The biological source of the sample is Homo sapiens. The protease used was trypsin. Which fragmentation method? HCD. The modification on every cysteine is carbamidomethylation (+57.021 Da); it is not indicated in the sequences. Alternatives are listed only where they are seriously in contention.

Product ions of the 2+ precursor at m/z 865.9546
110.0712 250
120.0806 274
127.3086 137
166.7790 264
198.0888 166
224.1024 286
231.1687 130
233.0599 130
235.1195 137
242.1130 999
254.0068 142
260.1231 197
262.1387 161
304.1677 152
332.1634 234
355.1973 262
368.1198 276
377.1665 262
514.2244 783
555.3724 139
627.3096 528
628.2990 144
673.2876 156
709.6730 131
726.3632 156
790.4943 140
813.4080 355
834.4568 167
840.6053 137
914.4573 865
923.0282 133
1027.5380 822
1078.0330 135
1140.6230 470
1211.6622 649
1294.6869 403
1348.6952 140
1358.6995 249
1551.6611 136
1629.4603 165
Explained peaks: 262.1387: y2 +DK | 377.1665: y3 +D | 514.2244: y4 +H | 627.3096: y5 +L | 813.4080: y7 +SV | 914.4573: y8 +T | 1027.5380: y9 +L | 1140.6230: y10 +L | 1211.6622: y11 +A | 1358.6995: y12 +M[+15.9949] | 260.1231: b3 +GTT | 242.1130: b3-18 | 355.1973: b4-18 | 332.1634: int. IM[+15.9949]A | 368.1198: int. HDD | 110.0712: immonium H
Best candidate: GTTIM[+15.9949]ALLTSVLHDDK (very strong)
Mods: oxidation on M5
Error: +1.5 ppm
Protein: Cytochrome P450 2C8 (CYP2C8, P10632)
Species: Homo sapiens
Precursor neutral mass: 1729.895 Da